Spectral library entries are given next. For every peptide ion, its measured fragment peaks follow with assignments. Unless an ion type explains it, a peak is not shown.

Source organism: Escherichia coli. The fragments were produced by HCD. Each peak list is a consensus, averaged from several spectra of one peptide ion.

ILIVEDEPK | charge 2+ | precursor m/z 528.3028
84.045 (3) (imm. E-H2O)
84.081 (7) (imm. K-NH3)
86.097 (100) (imm. L/I)
102.055 (3) (imm. E)
129.102 (11) (y1-H2O)
130.086 (4) (y1-NH3)
147.113 (9) (y1)
185.165 (7) (internal IV-CO)
199.180 (49) (a2)
201.123 (2) (internal VE-CO)
213.160 (4) (internal IV)
226.155 (4) (y2-H2O)
227.175 (33) (b2)
229.118 (2) (internal VE)
244.165 (25) (y2)
340.259 (3) (b3)
355.198 (5) (y3-H2O)
373.210 (2) (y3)
374.119 (2) (internal EDE)
457.228 (2) (internal IVED)
473.187 (2) (internal VEDE)
488.234 (5) (y4)
599.263 (2) (y5-H2O)
617.278 (11) (y5)
716.345 (22) (y6)
829.429 (31) (y7)
942.514 (7) (y8)
Confidence in the match: 0.99

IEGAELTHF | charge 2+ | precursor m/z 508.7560
120.081 (32) (imm. F)
129.066 (11) (internal GA)
166.086 (9) (y1)
201.087 (7) (internal AE)
215.139 (100) (a2)
239.114 (29) (internal TH)
243.134 (39) (b2)
285.134 (17) (y2-H2O)
300.156 (10) (b3)
303.145 (89) (y2)
343.198 (7) (a4)
371.191 (5) (b4)
404.193 (33) (y3)
517.279 (12) (y4)
628.310 (9) (y5-H2O)
646.317 (7) (y5)
774.379 (39) (y7)
903.421 (18) (y8)
Confidence in the match: 0.99

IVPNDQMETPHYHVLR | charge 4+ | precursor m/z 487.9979
175.119 (28) (y1)
184.109 (8) (internal PN-CO)
185.165 (100) (a2)
212.103 (28) (internal PN)
213.160 (40) (b2)
235.120 (14) (internal PH)
244.092 (16) (internal DQ)
261.091 (8) (internal ME)
288.203 (13) (y2)
327.130 (28) (internal PND)
358.136 (8) (internal NDQ)
387.272 (12) (y3)
412.730 (38) (y6++)
455.188 (22) (internal PNDQ)
461.256 (56) (y7++)
511.782 (19) (y8++)
524.330 (33) (y4)
567.296 (22) (y9-H2O++)
576.302 (15) (y9++)
579.611 (31) (y14+++)
641.821 (25) (y10++)
687.394 (45) (y5)
688.407 (14) (y5 M+1)
697.341 (17) (y11-NH3++)
763.365 (16) (y12++)
811.877 (9) (y13-NH3++)
820.385 (17) (y13++)
824.452 (15) (y6)
921.505 (42) (y7)
1022.556 (10) (y8)
1151.593 (8) (y9)
Confidence in the match: 0.99

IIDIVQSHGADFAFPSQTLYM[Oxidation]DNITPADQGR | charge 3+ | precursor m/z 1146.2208
120.081 (12) (imm. F)
136.076 (4) (imm. Y)
199.181 (8) (a2)
232.140 (9) (y2)
313.152 (8) (y6-H2O++)
342.201 (10) (b3)
360.200 (24) (y3)
414.200 (11) (internal PSQT)
455.288 (3) (b4)
475.227 (9) (y4)
527.282 (5) (internal PSQTL)
643.316 (100) (y6)
744.362 (64) (y7)
857.454 (6) (y8)
961.952 (12) (y17++)
962.452 (18) (y17++ M+1)
971.494 (10) (y9)
1034.570 (5) (b10)
1086.519 (15) (y10)
1149.596 (6) (b11)
1233.556 (11) (y11)
1296.673 (7) (b12)
1332.604 (10) (y12-CH4SO)
1367.700 (24) (b13)
1396.624 (17) (y12)
1514.761 (41) (b14)
Confidence in the match: 0.99

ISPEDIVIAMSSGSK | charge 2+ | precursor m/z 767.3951
129.102 (49) (y1-H2O)
130.086 (13) (y1-NH3)
147.113 (24) (y1)
157.133 (14) (internal IA-CO)
173.128 (33) (a2)
183.113 (15) (b2-H2O)
185.092 (10) (internal SP)
185.128 (16) (internal IA)
199.108 (37) (internal PE-CO)
201.123 (45) (b2)
227.102 (47) (internal PE)
229.118 (12) (internal DI)
234.145 (6) (y2)
291.166 (8) (y3)
342.129 (100) (internal PED)
378.197 (15) (y4)
427.219 (30) (b4)
429.161 (17) (internal SPED)
455.213 (47) (internal PEDI)
465.230 (27) (y5)
542.244 (14) (b5)
554.282 (32) (y11++)
596.270 (33) (y6)
667.311 (85) (y7)
780.392 (86) (y8)
879.458 (86) (y9)
992.544 (23) (y10)
1107.568 (47) (y11)
1236.605 (20) (y12)
1333.658 (23) (y13)
Confidence in the match: 0.99